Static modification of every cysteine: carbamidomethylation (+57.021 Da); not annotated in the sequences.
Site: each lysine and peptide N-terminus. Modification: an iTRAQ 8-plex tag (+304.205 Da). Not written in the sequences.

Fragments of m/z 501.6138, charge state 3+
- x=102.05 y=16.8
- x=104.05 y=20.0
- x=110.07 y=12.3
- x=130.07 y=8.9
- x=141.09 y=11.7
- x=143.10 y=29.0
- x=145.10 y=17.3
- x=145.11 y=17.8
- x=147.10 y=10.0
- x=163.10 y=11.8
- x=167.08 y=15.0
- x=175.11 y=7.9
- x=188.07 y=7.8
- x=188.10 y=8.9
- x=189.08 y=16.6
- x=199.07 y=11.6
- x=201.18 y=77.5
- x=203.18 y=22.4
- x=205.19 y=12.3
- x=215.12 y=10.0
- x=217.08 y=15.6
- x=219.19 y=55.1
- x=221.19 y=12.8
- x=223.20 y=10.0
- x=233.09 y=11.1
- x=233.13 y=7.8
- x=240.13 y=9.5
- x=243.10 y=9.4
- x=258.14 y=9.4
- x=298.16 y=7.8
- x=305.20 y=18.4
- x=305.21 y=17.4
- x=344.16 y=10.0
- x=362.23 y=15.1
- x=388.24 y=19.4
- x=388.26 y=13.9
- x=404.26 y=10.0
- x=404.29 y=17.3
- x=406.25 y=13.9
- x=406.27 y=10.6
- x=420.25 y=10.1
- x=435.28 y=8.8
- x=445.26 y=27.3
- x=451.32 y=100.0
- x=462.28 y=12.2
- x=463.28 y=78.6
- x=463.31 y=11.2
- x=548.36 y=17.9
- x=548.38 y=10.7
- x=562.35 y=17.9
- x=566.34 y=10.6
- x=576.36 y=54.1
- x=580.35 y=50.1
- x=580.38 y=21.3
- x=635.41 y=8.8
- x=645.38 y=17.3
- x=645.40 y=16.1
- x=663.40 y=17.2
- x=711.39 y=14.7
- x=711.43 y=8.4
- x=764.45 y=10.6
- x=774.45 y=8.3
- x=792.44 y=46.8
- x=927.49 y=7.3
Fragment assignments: {"y1+ +K": 451.32, "y2+ +E": 580.35, "y3+ +M": 711.39, "y5+ +SE": 927.49, "b1+ +T": 406.27, "b2+ +G": 463.28, "b3+ +I": 576.36, "b4+ +S": 663.40, "b5+ +E": 792.44, "y2-H2O+": 562.35, "b2-H2O+": 445.26, "b4-H2O+": 645.38, "a2+": 435.28, "a3+": 548.38}
Peptide: TGISEMEK - 99%
Modifications: only the fixed ones
Formula: C50[13C]14H111N15[15N]2O21S
Theoretical neutral mass: 1501.8272 Da
Explained intensity: 38%
Backbone bonds with an ion: 7 of 7
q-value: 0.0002

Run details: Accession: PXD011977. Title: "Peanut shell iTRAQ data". The sample was prepared from Arachis hypogaea. The sample: run type: fraction series; material: shell; extract: high-pH reversed-phase peptide fraction; itraq channels: mixed treatment conditions. enzyme=trypsin. Instrument for these spectra: TripleTOF 5600.